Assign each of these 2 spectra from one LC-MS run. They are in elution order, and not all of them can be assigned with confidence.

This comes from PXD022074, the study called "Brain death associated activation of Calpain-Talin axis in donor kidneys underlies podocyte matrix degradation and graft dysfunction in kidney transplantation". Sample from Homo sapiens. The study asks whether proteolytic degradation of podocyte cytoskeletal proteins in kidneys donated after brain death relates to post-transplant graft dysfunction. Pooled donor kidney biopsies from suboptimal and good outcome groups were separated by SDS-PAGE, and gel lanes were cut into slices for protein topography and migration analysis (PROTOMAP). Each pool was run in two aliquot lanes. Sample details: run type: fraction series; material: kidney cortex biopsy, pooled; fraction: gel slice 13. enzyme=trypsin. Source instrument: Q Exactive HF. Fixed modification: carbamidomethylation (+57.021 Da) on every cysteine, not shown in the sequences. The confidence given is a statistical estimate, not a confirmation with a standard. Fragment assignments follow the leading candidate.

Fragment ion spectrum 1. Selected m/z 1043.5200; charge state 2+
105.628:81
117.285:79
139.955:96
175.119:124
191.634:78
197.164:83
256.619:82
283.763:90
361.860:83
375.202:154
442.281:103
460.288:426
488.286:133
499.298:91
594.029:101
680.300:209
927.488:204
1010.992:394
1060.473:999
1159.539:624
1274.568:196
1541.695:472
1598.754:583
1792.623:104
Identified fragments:
175.119 y1+ +R
680.300 y6+
1060.473 y10+
1159.539 y11+ +V
1274.568 y12+ +D
1598.754 y16+
375.202 b3+ +[Acetyl]-KGF
488.286 b4+ +I
927.488 b9+
460.288 a4+
Likeliest peptide: [Acetyl]-KGFIGPGIDVPAPDMSTGER
Reliability: unlikely, 35%

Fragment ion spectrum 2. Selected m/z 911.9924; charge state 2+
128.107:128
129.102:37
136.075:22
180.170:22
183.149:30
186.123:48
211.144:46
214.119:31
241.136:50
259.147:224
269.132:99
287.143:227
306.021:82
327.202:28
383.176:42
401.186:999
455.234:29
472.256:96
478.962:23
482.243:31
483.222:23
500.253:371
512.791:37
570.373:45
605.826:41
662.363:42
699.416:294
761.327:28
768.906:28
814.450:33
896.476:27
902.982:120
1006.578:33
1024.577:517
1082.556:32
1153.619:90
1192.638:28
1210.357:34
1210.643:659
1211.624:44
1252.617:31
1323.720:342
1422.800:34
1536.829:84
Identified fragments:
570.373 y5+
699.416 y6+ +E
814.450 y7+ +D
1024.577 y9+ +PI
512.791 y9++
1153.619 y10+ +E
1210.643 y11+ +G
605.826 y11++
1323.720 y12+ +I
662.363 y12++
1422.800 y13+ +V
1536.829 y14+ +N
287.143 b2+ +[Delta:H(2)C(2)]-IM[Oxidation]
401.186 b3+ +N
500.253 b4+ +V
129.102 y1-H2O+
1006.578 y9-H2O+
1192.638 y11-H2O+
269.132 b2-H2O+
383.176 b3-H2O+
482.243 b4-H2O+
483.222 b4-NH3+
259.147 a2+
472.256 a4+
902.982 precursor-H2O++
183.149 internal PI-CO
186.123 internal NV-CO
211.144 internal PI
214.119 internal NV
327.202 internal NVI
Likeliest peptide: [Delta:H(2)C(2)]-IM[Oxidation]NVIGEPIDERGPIK
Reliability: probable, 85%